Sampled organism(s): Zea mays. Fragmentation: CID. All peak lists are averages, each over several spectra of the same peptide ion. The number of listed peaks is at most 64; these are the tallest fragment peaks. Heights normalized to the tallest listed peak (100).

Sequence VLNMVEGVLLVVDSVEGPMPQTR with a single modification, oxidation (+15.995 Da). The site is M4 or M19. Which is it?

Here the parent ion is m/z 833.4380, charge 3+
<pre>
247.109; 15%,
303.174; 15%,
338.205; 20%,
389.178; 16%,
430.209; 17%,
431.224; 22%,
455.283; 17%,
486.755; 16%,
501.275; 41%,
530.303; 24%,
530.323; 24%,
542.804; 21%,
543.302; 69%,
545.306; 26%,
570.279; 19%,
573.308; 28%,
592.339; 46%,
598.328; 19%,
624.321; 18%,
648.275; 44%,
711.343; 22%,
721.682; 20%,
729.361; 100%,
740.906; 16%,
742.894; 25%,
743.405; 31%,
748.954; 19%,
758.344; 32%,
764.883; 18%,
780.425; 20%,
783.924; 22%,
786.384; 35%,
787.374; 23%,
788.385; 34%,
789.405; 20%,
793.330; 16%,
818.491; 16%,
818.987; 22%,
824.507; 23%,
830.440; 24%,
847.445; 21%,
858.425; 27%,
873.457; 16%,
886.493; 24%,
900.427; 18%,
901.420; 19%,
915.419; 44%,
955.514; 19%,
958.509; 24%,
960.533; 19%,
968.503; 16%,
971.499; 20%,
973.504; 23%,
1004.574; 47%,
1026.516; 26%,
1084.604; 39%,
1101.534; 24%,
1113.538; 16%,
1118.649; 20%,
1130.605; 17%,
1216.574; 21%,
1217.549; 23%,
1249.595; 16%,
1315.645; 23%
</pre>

The modification lies on M4, hence VLNM(ox)VEGVLLVVDSVEGPMPQTR. Putting the modification on M4 matches y6 at 729.361, y8 at 915.419 and b10 at 1084.604; putting it on M19 does not.

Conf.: 0.99
Peak annotations:
501.275  y4
545.306  a5
573.308  b5
711.343  y6-H2O
729.361  y6
786.384  y7
787.374  y7 13C
830.440  a8
858.425  b8
915.419  y8
971.499  b9
1084.604  b10
1101.534  y10
1216.574  y11
1315.645  y12